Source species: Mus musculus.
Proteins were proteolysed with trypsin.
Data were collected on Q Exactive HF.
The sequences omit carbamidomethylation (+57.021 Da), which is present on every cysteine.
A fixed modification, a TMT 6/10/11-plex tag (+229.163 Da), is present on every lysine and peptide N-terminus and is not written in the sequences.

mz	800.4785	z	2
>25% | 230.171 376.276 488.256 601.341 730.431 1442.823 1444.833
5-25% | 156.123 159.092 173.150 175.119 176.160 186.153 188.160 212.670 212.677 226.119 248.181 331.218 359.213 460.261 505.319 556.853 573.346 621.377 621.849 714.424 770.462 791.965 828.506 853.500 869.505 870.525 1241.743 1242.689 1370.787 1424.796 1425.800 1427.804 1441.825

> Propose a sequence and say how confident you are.
EELLRPQEK
Estimated confidence: secure
Could also be: nothing close

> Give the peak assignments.
int. PQ = 226.119, tag ion = 230.171, a1 = 331.218, b1 = 359.213, y1 = 376.276, a2 = 460.261, b2 = 488.256, y2 = 505.319, y7^2 = 556.853, a3 = 573.346, b3 = 601.341, y8^2 = 621.377, b4 = 714.424, y4 = 730.431, p-NH3^2 = 791.965, b5-NH3 = 853.500, y5-NH3 = 869.505, b5 = 870.525, y8 = 1241.743

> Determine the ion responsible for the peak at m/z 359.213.
The peak at m/z 359.213 is b1: the first residue (E), charge 1+.

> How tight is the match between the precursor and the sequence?
The theoretical value, m/z 800.4772, yields a relative error of +1.7 ppm.

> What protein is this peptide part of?
Na(+)/H(+) exchange regulatory cofactor NHE-RF1 (Nherf1, P70441), residues 108 to 116; number of other genes with the same peptide: 1.